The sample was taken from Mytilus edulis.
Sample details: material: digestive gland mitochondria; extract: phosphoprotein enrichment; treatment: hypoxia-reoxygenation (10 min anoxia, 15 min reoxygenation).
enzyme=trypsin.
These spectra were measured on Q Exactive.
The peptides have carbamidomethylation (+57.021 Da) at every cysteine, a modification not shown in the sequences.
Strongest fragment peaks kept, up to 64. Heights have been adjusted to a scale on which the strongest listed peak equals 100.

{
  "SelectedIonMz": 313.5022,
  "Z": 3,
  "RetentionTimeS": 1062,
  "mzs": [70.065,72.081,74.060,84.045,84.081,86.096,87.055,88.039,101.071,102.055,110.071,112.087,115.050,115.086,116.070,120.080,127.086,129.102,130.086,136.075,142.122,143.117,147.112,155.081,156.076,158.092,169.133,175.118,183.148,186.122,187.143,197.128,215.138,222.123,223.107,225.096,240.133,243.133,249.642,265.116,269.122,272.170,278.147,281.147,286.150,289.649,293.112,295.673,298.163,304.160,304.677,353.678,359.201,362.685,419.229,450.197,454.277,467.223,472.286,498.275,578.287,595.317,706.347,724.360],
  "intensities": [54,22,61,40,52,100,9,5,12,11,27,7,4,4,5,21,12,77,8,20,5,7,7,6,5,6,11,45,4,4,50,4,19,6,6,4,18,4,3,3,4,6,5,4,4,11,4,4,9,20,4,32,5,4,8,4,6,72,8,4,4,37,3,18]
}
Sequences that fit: {"TLEKYER": "99%"}
Modified residues: none
Calculated mass: 937.4869 Da
Precursor error: -2.3 ppm
Intensity explained: 62%
Protein: ERF3 (MEDL_60514, A0A8S3URJ0)
Protein positions: 190-196
Species: Mytilus edulis
Precursor neutral mass: 937.485 Da
Stretches of unproven order: none
Labelled peaks: {"74.060": "a1", "84.045": "immonium E-18", "84.081": "immonium K-17", "86.096": "immonium L/I", "102.055": "immonium E", "112.087": "immonium R-17", "136.075": "immonium Y", "158.092": "y1-17", "175.118": "y1", "187.143": "a2", "197.128": "b2-18", "215.138": "b2", "243.133": "int(LE)", "265.116": "int(YE-28)", "286.150": "y2-18", "289.649": "y4-17^2", "293.112": "int(YE)", "298.163": "y4^2", "304.160": "y2", "353.678": "y5-18^2", "362.685": "y5^2", "419.229": "y6^2", "450.197": "y3-17", "467.223": "y3", "578.287": "y4-17", "595.317": "y4", "706.347": "y5-18", "724.360": "y5"}